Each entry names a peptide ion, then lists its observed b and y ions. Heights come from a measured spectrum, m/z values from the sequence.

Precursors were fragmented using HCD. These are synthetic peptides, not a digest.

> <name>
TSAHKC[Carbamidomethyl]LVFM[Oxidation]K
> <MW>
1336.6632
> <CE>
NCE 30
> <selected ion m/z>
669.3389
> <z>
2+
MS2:
147.113[32] "y1",
189.087[20] "b2",
294.148[81] "y2",
397.183[76] "b4",
441.217[95] "y3",
449.234[10] "b8(2+)",
471.251[6] "y7(2+)",
522.768[28] "b9(2+)",
525.278[46] "b5",
539.780[100] "y8(2+)",
540.285[53] "y4",
575.299[67] "y9(2+)",
596.286[35] "b10(2+)",
618.815[39] "y10(2+)",
653.369[16] "y5",
685.309[19] "b6",
798.393[40] "b7",
813.400[66] "y6",
897.461[94] "b8",
941.495[71] "y7",
1044.530[71] "b9",
1078.554[25] "y8",
1149.591[8] "y9",
1191.565[19] "b10"

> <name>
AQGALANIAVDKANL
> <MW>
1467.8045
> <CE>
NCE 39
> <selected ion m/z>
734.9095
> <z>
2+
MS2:
132.102[2] "y1",
200.103[60] "b2",
246.145[6] "y2",
257.124[100] "b3",
317.182[2] "y3",
328.162[22] "b4",
445.277[18] "y4",
512.283[1] "b6",
560.304[15] "y5",
626.326[1] "b7",
659.372[6] "y6",
730.409[6] "y7",
843.493[1] "y8",
957.536[1] "y9",
1028.573[1] "y10"

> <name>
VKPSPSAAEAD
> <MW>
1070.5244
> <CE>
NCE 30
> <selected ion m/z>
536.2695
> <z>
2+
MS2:
134.045[66] "y1",
205.082[96] "y2",
228.171[68] "b2",
334.124[6] "y3",
334.192[6] "b7(2+)",
369.711[14] "b8(2+)",
434.232[20] "b9(2+)",
469.751[7] "b10(2+)",
660.284[21] "y7",
667.377[20] "b7",
738.414[35] "b8",
844.368[65] "y9",
867.457[100] "b9",
938.494[22] "b10",
972.463[8] "y10"

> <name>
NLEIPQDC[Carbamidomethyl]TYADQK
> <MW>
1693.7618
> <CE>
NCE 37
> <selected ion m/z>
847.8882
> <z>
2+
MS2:
147.113[2] "y1",
228.134[100] "b2",
275.171[9] "y2",
357.177[81] "b3",
390.198[7] "y3",
461.235[9] "y4",
613.261[4] "y10(2+)",
624.299[9] "y5",
725.346[5] "y6",
885.377[6] "y7",
1000.404[7] "y8",
1128.463[2] "y9",
1225.515[20] "y10",
1338.599[2] "y11"

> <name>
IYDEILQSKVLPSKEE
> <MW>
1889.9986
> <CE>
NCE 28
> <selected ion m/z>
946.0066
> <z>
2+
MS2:
277.103[2] "y2",
277.155[12] "b2",
392.182[17] "b3",
405.198[15] "y3",
492.230[8] "y4",
521.224[45] "b4",
589.283[100] "y5",
629.356[3] "y11(2+)",
634.308[25] "b5",
685.898[3] "y12(2+)",
702.367[25] "y6",
747.392[8] "b6",
750.419[5] "y13(2+)",
801.435[5] "y7",
807.933[9] "y14(2+)",
872.480[14] "b15(2+)",
875.451[6] "b7",
889.465[7] "y15(2+)",
929.530[7] "y8",
962.483[4] "b8",
1016.562[17] "y9",
1090.578[4] "b9",
1144.621[14] "y10",
1189.646[18] "b10",
1257.705[22] "y11",
1302.730[30] "b11",
1370.789[6] "y12",
1399.783[1] "b12",
1486.815[1] "b13",
1499.832[2] "y13",
1614.859[6] "y14"

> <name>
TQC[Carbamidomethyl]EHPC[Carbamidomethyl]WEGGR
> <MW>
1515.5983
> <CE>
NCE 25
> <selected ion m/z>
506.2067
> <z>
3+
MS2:
230.114[14] "b2",
289.162[4] "y3",
418.204[3] "y4",
431.187[26] "y7(2+)",
499.717[7] "y8(2+)",
564.238[6] "y9(2+)",
604.284[4] "y5",
644.253[100] "y10(2+)",
656.246[5] "b5",
708.283[11] "y11(2+)",
764.314[2] "y6",
861.367[12] "y7",
998.426[1] "y8"

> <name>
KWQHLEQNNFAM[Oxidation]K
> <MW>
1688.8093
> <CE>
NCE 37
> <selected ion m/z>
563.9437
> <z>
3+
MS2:
147.113[41] "y1",
290.653[21] "b4(2+)",
294.148[46] "y2",
315.182[7] "b2",
347.195[8] "b5(2+)",
365.185[37] "y3",
411.716[18] "b6(2+)",
443.240[16] "b3",
475.746[14] "b7(2+)",
512.254[20] "y4",
532.767[17] "b8(2+)",
580.299[100] "b4",
589.789[32] "b9(2+)",
624.296[9] "y10(2+)",
626.297[14] "y5",
663.323[9] "b10(2+)",
693.383[17] "b5",
740.340[17] "y6",
781.364[1] "y12(2+)",
822.426[20] "b6",
868.398[8] "y7",
950.484[5] "b7",
997.441[12] "y8",
1064.527[4] "b8",
1110.525[4] "y9",
1178.570[4] "b9",
1247.584[3] "y10"